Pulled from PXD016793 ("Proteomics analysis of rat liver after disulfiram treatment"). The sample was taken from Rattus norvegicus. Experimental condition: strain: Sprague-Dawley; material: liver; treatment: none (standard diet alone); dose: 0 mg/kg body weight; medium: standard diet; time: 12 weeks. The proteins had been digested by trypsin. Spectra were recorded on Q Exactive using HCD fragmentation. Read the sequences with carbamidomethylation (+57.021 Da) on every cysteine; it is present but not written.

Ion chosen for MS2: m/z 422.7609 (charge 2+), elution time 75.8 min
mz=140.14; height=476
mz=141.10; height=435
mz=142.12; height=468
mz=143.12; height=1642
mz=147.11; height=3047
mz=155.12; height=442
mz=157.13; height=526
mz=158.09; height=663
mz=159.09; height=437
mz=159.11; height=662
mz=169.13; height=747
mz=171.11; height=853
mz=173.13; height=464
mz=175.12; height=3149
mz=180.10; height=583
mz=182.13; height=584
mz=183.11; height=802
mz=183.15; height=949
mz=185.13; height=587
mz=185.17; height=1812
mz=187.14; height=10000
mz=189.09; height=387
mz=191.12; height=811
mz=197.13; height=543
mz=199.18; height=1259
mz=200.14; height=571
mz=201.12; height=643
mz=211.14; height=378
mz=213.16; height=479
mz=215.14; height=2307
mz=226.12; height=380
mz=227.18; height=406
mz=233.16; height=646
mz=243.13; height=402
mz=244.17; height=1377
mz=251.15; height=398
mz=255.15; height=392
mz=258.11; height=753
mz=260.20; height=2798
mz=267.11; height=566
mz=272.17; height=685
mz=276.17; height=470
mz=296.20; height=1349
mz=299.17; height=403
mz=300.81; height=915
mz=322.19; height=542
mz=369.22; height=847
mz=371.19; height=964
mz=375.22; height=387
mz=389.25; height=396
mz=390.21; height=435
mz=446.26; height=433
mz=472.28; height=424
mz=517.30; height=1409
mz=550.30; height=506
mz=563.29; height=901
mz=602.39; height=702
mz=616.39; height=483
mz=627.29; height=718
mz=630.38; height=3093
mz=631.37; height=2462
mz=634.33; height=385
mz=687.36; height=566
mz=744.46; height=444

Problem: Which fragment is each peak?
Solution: a2 at 187.14 | y6 at 630.38 | y1 at 147.11 | y2 at 260.20 | b2 at 215.14 | y5 at 517.30 | int LAAD at 371.19 | int AAD at 258.11 | b2-H2O at 197.13 | y4 at 446.26 | y3 at 375.22

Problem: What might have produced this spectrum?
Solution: TLLAADLK [99%]

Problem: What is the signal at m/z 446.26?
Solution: m/z 446.26 corresponds to y4, i.e. the last 4 residues (ADLK), charge 1+.

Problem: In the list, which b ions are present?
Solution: b2.